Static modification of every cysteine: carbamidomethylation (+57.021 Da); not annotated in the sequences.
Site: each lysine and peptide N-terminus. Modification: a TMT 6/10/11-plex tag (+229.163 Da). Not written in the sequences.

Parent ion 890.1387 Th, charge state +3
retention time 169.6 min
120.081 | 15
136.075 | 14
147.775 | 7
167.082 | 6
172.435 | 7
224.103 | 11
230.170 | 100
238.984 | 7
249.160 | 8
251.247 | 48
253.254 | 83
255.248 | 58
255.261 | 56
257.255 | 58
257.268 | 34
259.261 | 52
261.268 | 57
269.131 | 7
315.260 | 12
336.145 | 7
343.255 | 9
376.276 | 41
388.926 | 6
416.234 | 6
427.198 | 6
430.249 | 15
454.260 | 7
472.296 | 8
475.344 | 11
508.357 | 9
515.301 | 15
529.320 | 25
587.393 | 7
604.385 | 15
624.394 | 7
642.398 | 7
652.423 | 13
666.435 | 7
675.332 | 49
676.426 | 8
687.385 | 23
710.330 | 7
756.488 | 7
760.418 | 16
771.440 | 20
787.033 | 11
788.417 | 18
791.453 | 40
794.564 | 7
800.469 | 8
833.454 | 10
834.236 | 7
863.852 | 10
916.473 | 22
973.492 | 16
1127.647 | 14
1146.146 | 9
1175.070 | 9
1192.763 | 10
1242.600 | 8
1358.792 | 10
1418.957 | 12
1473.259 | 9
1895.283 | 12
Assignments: 376.276 (y1+ +K); 475.344 (y2+ +V); 604.385 (y3+ +E); 833.454 (y5+ +ND); 416.234 (b2+ +GE); 515.301 (b3+ +V); 675.332 (b4+ +C); 788.417 (b5+ +L); 916.473 (b6+ +Q); 973.492 (b7+ +G); 760.418 (a5+); 120.081 (imm(F)); 136.075 (imm(Y)); 230.170 (whole tag)
Candidate: GEVCLQGPSVFVGYLNDEVK
Confidence in the match: confident
PTMs: only the fixed ones | Chemical formula: C114[13C]8H192N26[15N]2O36S | Monoisotopic mass: 2667.3984 Da | Share of listed intensity explained: 28% | Bonds covered: 10 of 19 | Precursor neutral mass: 2667.394 Da | Stretches of unproven order: G1-E2, P8-L15, N16-D17

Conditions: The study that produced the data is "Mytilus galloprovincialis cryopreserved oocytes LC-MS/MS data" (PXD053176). The biological source of the sample is Mytilus galloprovincialis. Sample conditions: material: oocytes; multiplexed conditions: seawater control, DMSO 1.5 M, ethylene glycol 1.5 M, each cryoprotectant with flash freezing or monitored slow freezing; fraction: 5. Digestion enzyme: trypsin. Data were collected on LTQ Orbitrap Elite.